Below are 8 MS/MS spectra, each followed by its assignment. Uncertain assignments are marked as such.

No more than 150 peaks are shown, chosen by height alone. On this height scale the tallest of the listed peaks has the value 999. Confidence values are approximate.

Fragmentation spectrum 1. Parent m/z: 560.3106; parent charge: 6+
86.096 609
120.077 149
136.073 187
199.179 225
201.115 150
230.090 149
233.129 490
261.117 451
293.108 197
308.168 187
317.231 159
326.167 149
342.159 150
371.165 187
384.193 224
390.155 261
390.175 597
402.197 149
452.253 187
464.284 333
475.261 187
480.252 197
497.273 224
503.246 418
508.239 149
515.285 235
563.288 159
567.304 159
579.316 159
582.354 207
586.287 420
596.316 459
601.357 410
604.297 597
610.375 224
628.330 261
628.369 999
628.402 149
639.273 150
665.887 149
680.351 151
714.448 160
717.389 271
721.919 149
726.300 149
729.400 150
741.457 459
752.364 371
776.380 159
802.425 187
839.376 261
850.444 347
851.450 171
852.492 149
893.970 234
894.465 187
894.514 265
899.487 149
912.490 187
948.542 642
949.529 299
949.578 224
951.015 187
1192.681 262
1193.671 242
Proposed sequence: KGELSIIPYEITLLSPC(+57.02)LHMLPHLHFGLK
Chance of being right: 90%
Explained peaks: imm(L/I) at 86.096; imm(Y) at 136.073; internal HFG at 342.159; y4 at 464.284; b5-H2O at 497.273; internal PC(+57.02)LH at 508.239; b5 at 515.285; y14^3 at 567.304; y15^3 at 596.316; y5 at 601.357; internal PYEIT at 604.297; b6 at 628.369; internal PC(+57.02)LHM at 639.273; internal PYEITL at 717.389; y12^2 at 721.919; b7 at 741.457; internal PC(+57.02)LHML at 752.364; y14^2 at 850.444; y15^2 at 893.970; y15^2 iso1 at 894.465; y8 at 948.542; y10 at 1192.681

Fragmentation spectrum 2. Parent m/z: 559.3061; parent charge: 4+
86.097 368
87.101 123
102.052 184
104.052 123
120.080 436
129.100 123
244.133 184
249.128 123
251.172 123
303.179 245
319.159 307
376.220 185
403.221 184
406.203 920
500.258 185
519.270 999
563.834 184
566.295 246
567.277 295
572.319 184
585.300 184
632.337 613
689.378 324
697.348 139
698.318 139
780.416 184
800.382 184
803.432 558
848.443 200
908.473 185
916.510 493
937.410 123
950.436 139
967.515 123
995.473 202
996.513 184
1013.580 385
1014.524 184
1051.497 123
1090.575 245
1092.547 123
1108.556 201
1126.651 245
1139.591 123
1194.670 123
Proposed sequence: AKFDGIFESLLPINGLLSGDK
Chance of being right: 90%
Explained peaks: imm(L/I) at 86.097; imm(F) at 120.080; y2-H2O at 244.133; y3 at 319.159; y5 at 519.270; y11^2 at 563.834; b6 at 632.337; y7 at 689.378; y8 at 803.432; y9 at 916.510; b9 at 995.473; y10-NH3 at 996.513; y10 at 1013.580; b10-H2O at 1090.575; b10 at 1108.556; y11 at 1126.651

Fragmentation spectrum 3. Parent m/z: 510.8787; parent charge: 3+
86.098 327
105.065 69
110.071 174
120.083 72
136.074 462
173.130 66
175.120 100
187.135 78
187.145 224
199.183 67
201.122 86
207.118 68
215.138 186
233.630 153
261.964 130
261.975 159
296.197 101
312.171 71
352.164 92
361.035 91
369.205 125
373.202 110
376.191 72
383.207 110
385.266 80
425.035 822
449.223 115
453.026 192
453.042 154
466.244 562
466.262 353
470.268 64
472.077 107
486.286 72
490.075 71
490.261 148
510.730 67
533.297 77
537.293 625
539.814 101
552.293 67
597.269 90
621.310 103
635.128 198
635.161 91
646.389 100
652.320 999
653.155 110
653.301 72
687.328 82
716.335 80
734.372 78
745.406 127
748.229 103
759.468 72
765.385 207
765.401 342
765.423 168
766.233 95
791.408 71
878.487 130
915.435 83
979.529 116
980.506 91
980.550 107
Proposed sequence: M(+15.99)GDSDDEYDRRR
Chance of being right: 60%
Explained peaks: imm(Y) at 136.074; y1 at 175.120; y5^2 at 383.207; y9-H2O^2 at 597.269; y5 at 765.401; b7 at 766.233

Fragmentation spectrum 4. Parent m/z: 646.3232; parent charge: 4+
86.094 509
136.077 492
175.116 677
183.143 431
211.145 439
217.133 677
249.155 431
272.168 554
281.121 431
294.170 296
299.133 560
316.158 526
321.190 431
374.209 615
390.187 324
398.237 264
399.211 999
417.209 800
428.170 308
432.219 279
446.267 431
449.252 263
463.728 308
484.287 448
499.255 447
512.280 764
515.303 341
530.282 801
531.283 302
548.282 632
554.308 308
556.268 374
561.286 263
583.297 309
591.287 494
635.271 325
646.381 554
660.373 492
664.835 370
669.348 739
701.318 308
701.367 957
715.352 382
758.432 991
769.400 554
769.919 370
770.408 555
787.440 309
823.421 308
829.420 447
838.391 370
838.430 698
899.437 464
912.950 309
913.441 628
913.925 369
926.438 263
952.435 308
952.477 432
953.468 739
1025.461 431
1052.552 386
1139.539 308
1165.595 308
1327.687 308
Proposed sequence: HRDFLQEVC(+57.02)LRPSADPIFEPR
Chance of being right: 90%
Explained peaks: imm(L/I) at 86.094; y1 at 175.116; y2 at 272.168; b2 at 294.170; b6^2 at 399.211; b7^2 at 463.728; y4-H2O at 530.282; y4-H2O iso1 at 531.283; y4 at 548.282; b4 at 556.268; b5 at 669.348; y6 at 758.432; y13-H2O^2 at 770.408; b15^2 at 912.950; b7 at 926.438; b16-H2O^2 at 952.477

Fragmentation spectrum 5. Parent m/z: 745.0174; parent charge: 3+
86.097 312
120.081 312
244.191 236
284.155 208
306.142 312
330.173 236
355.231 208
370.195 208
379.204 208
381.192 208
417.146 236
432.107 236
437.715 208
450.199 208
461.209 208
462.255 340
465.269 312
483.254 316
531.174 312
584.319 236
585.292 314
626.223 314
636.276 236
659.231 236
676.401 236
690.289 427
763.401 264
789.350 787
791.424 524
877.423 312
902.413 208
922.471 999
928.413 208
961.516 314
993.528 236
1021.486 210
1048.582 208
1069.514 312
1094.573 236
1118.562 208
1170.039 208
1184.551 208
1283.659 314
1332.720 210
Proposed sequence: LQQC(+57.02)C(+57.02)VIFDFMDTLSDLK
Chance of being right: 90%
Explained peaks: imm(L/I) at 86.097; imm(F) at 120.081; internal MDTL at 461.209; y4 at 462.255; y6 at 676.401; b6 at 789.350; y7 at 791.424; b7 at 902.413; y8 at 922.471; y9 at 1069.514; y10 at 1184.551

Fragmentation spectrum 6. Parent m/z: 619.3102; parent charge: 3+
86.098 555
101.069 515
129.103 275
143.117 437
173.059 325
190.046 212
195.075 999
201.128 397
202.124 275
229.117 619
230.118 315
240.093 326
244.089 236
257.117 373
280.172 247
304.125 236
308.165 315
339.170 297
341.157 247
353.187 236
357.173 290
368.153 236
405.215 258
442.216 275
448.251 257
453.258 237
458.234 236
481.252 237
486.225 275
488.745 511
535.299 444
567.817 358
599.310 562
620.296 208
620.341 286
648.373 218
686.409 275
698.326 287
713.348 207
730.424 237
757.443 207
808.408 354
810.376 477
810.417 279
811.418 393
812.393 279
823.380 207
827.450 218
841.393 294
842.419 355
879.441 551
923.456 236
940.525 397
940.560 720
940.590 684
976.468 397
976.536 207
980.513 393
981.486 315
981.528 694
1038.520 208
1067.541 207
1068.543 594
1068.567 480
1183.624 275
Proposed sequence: VEIDQQQLTQQQLNGN
Chance of being right: 90%
Explained peaks: imm(L/I) at 86.098; imm(Q) at 101.069; y2-NH3 at 173.059; b2 at 229.117; y3 at 304.125; b6 at 713.348; b7-H2O at 823.380; b7 at 841.393; b9-NH3 at 1038.520

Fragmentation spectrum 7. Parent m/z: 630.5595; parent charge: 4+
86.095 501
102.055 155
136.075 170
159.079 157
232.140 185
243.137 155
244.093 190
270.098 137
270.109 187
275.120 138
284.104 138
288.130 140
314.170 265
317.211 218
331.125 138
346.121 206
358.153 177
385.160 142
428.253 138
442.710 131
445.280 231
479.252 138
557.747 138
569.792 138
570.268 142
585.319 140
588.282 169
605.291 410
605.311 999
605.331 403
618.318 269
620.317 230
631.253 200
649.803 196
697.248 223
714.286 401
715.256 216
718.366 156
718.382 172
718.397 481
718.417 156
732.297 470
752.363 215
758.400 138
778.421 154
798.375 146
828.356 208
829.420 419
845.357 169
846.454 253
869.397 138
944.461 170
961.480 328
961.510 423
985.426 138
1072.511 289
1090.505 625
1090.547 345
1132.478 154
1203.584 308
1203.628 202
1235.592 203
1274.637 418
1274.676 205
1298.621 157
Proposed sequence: WNTDNTLGTEIAIEDQIC(+57.02)QGLK
Chance of being right: 90%
Explained peaks: imm(L/I) at 86.095; imm(E) at 102.055; internal DQ at 244.093; b2-NH3 at 284.104; internal EIA at 314.170; internal NTD at 331.125; internal C(+57.02)QG at 346.121; y4-NH3 at 428.253; y4 at 445.280; y5-NH3 at 588.282; y5 at 605.311; b6-H2O at 714.286; b6-NH3 at 715.256; y6 at 718.397; b6 at 732.297; b7-NH3 at 828.356; y7-NH3 at 829.420; y7 at 846.454; y8-NH3 at 944.461; y8 at 961.480; b9-H2O at 985.426; y9-H2O at 1072.511; y9 at 1090.505; b10 at 1132.478; y10 at 1203.584; y11 at 1274.637; b12-H2O at 1298.621

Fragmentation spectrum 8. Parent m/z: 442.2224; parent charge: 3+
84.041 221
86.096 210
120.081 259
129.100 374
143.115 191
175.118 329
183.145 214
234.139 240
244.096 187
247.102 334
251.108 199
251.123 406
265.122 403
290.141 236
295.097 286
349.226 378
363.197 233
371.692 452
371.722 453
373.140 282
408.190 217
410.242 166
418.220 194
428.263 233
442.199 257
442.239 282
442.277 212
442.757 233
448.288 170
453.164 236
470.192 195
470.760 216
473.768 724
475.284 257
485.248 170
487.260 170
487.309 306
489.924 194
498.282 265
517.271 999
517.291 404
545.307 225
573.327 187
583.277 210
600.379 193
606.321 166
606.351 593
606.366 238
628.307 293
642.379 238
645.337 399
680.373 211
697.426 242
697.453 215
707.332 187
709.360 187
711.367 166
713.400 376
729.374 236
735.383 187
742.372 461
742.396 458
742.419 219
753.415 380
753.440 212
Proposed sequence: DQEPIPQNIDR
Chance of being right: 99%
Explained peaks: imm(L/I) at 86.096; y1 at 175.118; b2 at 244.096; y2 at 290.141; y6^2 at 371.692; b3 at 373.140; a4 at 442.199; b4-NH3 at 453.164; b4 at 470.192; y4 at 517.271; b5 at 583.277; y5-NH3 at 628.307; y5 at 645.337; y6 at 742.396

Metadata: The sample was obtained from Homo sapiens. The peptides come from proteins digested with trypsin. Spectra were acquired on TripleTOF 5600.